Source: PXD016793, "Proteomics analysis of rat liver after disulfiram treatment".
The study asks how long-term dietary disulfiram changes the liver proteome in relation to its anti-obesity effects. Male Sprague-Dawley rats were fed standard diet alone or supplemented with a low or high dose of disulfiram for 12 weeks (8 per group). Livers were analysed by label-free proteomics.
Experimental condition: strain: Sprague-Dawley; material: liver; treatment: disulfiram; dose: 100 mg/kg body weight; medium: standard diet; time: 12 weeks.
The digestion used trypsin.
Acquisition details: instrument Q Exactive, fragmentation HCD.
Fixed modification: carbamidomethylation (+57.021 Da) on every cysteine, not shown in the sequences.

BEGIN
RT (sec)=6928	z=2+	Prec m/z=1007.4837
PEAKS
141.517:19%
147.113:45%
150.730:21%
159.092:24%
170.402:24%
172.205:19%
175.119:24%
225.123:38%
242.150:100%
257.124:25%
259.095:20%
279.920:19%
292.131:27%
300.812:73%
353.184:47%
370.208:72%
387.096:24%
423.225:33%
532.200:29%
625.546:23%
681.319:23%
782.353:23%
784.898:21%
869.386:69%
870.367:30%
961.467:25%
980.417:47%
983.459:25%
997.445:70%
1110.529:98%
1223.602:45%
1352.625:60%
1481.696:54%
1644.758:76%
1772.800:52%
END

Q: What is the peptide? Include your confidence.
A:
* LQQYEEIIQSTEEFEK: 99%

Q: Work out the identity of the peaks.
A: 147.113 (y1+), 225.123 (b2-NH3+), 242.150 (b2+), 257.124 (QQ internal), 353.184 (b3-NH3+), 370.208 (b3+), 423.225 (y3+), 782.353 (y6+), 869.386 (y7+), 980.417 (y8-NH3+), 997.445 (y8+), 1110.529 (y9+), 1223.602 (y10+), 1481.696 (y12+), 1644.758 (y13+)

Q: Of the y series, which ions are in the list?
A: y1, y3, y6, y7, y8, y9, y10, y12 and y13.

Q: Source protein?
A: Centromere/kinetochore protein zw10 homolog (Zw10, Q4V8C2), residues 357 to 372.

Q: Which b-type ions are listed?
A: b2 and b3.